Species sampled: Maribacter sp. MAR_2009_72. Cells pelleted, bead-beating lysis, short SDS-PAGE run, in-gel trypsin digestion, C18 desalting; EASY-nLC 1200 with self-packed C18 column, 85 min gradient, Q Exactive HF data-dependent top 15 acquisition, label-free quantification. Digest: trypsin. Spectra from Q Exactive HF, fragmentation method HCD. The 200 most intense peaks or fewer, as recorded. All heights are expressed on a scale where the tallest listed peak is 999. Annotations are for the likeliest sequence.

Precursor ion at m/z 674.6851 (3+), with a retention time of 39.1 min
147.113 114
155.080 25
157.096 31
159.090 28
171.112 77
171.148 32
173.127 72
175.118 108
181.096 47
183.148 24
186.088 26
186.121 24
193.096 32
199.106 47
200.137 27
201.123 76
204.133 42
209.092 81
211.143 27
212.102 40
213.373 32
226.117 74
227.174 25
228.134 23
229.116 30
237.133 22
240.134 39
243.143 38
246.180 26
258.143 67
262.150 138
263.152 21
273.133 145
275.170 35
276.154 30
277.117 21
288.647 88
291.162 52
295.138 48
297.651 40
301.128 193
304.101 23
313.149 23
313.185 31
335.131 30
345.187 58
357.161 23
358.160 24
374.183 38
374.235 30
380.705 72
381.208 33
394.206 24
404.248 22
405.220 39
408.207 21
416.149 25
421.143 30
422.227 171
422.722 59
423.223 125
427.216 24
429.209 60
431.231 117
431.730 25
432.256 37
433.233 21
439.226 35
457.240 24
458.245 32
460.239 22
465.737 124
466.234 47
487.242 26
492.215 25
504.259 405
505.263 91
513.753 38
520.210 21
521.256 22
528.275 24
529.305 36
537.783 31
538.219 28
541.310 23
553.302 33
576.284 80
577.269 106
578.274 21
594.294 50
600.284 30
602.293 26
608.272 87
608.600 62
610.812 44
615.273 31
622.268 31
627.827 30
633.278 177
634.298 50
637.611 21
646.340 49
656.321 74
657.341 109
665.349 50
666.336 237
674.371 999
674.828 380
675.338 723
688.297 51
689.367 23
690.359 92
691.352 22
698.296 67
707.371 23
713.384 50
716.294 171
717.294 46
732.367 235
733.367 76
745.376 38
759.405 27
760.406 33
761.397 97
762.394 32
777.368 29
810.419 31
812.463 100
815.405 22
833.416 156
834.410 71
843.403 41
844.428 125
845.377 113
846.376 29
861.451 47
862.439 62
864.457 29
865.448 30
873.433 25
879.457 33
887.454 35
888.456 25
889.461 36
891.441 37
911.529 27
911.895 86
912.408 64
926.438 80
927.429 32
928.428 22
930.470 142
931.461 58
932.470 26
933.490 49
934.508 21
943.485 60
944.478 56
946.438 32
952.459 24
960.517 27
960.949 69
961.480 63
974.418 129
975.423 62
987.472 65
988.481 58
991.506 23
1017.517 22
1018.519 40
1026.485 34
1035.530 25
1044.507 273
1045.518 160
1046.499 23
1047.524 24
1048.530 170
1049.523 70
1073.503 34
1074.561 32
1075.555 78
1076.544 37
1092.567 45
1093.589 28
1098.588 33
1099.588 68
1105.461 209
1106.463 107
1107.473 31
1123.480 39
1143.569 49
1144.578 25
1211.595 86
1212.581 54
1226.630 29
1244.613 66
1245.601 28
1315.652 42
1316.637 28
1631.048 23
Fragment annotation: 504.259 -> y4; 1044.507 -> y10; 732.367 -> y6; 1045.518 -> y10 isotope; 833.416 -> y7; 930.470 -> y8; 465.737 -> y8^2+; 431.231 -> b9-H2O^2+; 175.118 -> y1; 577.269 -> b6-NH3; 761.397 -> b8-NH3; 690.359 -> b7-NH3; 505.263 -> y4 isotope; 288.647 -> b6-H2O^2+; 576.284 -> b6-H2O; 1075.555 -> b12-NH3; 733.367 -> y6 isotope; 380.705 -> b8-H2O^2+; 258.143 -> int. TVG; 1244.613 -> y12; 987.472 -> y9; 862.439 -> b9-NH3; 988.481 -> y9 isotope; 345.187 -> b7-H2O^2+; 594.294 -> b6; 1143.569 -> y11; 861.451 -> b9-H2O; 1092.567 -> b12; 1315.652 -> y13; 1018.519 -> b11-NH3; 212.102 -> int. GGP; 297.651 -> b6^2+; 240.134 -> int. TVG-H2O; 513.753 -> y10-H2O^2+; 439.226 -> b5-H2O; 1026.485 -> y10-H2O; 381.208 -> b8-H2O^2+ isotope; 760.406 -> b8-H2O; 879.457 -> b9; 1074.561 -> b12-H2O; 762.394 -> b8-NH3 isotope; 537.783 -> b12-H2O^2+; 1226.630 -> y12-H2O; 960.517 -> b10-H2O; 186.088 -> b2; 431.730 -> b9-H2O^2+ isotope; 1144.578 -> y11 isotope; 1035.530 -> b11; 427.216 -> int. PTVE; 457.240 -> b5; 689.367 -> b7-H2O; 313.149 -> int. GGPT; 707.371 -> b7; 815.405 -> y7-H2O; 578.274 -> b6-NH3 isotope; 408.207 -> y7-H2O^2+
Peptide candidates:
1. QGATVHIATVGGPTVEPTMR [high, 99%]
Mods: none; Formula: C86H144N26O28S; Calculated mass: 2021.0364 Da; Intensity explained: 29%; Cleavages seen: 13 of 19; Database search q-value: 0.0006